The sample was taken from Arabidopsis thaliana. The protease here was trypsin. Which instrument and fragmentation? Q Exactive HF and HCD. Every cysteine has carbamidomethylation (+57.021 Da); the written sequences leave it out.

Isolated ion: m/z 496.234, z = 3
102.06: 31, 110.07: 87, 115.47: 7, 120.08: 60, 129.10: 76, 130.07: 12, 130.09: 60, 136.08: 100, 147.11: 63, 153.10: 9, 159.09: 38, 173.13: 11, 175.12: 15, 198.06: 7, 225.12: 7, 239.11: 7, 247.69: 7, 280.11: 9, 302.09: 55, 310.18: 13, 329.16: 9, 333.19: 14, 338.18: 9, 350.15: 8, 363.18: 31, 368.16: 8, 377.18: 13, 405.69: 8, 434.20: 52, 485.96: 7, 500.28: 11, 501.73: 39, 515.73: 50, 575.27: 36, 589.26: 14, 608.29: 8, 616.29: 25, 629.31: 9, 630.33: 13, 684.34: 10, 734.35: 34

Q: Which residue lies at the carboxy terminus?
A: K, lysine.

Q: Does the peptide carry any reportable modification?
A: Negative.

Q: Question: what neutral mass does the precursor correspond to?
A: From (m/z − 1.00728) × 3 we get 1485.680 Da.

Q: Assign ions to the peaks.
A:
ion	m/z
y(1) +K	147.11
y(2) +Y	310.18
y(6)	734.35
b(3) +GRD	329.16
b(5) +WT	616.29
b(6)++ +H	377.18
b(7)++ +G	405.69
b(8)++ +G	434.20
b(9)++ +Y	515.73
b(10)++ +F	589.26
y(1)-H2O	129.10
y(1)-NH3	130.09
internal TH	239.11
internal GYF	368.16
immonium H	110.07
immonium F	120.08
immonium Y	136.08
immonium W	159.09

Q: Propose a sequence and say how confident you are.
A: GRDWTHGGYFYK
Probability: 0.99

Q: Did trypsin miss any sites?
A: 1 found, after R2.